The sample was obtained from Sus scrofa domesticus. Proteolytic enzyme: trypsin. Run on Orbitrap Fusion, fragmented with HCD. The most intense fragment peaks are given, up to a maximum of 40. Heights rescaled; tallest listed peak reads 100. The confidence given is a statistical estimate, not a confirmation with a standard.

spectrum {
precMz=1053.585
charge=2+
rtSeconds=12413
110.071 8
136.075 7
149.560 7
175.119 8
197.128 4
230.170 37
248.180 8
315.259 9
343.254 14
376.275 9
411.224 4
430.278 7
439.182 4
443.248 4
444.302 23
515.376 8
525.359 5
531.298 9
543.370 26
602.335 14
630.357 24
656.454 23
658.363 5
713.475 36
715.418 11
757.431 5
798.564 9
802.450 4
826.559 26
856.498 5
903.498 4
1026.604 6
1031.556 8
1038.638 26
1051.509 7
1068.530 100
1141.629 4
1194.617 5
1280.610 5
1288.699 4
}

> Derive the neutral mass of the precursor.
From (m/z − 1.00728) × 2 we get 2105.155 Da.

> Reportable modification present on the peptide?
Yes, as follows: a TMT 6/10/11-plex tag on the N-terminus.

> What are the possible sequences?
(tmt)-LTVLGLPDPPEDAEVVGR 99%

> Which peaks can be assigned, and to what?
175.12  y1
430.28  y4
630.36  y6
1068.53  y10
1280.61  y12
343.25  b1
444.30  b2
543.37  b3
656.45  b4
713.48  b5
826.56  b6
1038.64  b8
1051.51  y10-NH3
525.36  b3-H2O
315.26  a1
515.38  a3
798.56  a6
439.18  DPPE internal
230.17  intact tag
Looks chimeric with: (tmt)-VSDAISTQYPVVDHEFDAVVVGAGGAGLR/3 at m/z 1053.54, with b3 531.30, b4 602.34, y8 658.36, b5 715.42, y9 757.43, b6 802.45, y10 856.50, b7 903.50, y12 1026.60, b8 1031.56, y13 1141.63, b9 1194.62, y14 1288.70